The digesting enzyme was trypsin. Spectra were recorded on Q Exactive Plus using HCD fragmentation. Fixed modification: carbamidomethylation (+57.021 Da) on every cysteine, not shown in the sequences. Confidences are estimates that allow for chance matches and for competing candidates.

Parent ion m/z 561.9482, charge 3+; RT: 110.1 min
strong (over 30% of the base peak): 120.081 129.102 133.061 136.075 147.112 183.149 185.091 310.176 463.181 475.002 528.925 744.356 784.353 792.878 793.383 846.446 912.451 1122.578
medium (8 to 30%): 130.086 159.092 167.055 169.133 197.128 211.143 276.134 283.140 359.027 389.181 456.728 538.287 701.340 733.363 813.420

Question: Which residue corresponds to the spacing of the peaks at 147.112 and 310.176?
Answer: The spacing comes out at 163.064. That corresponds to tyrosine (Y), residue mass 163.063.

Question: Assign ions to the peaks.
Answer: 147.112 (y1+), 310.176 (y2+), 538.287 (y4+), 784.353 (y6+), 912.451 (y7+), 456.728 (y7++), 1122.578 (y9+), 744.356 (y12++), 792.878 (y13++), 528.925 (y13+++), 197.128 (b2+), 129.102 (y1-H2O+), 130.086 (y1-NH3+), 169.133 (a2+), 183.149 (internal PL-CO), 185.091 (internal PS), 211.143 (internal PL), 463.181 (internal PSYD), 136.075 (imm. Y), 793.383 (y13++ M+1)

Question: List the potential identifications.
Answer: VPSYDPLKMDEVYK
Estimated confidence: 99%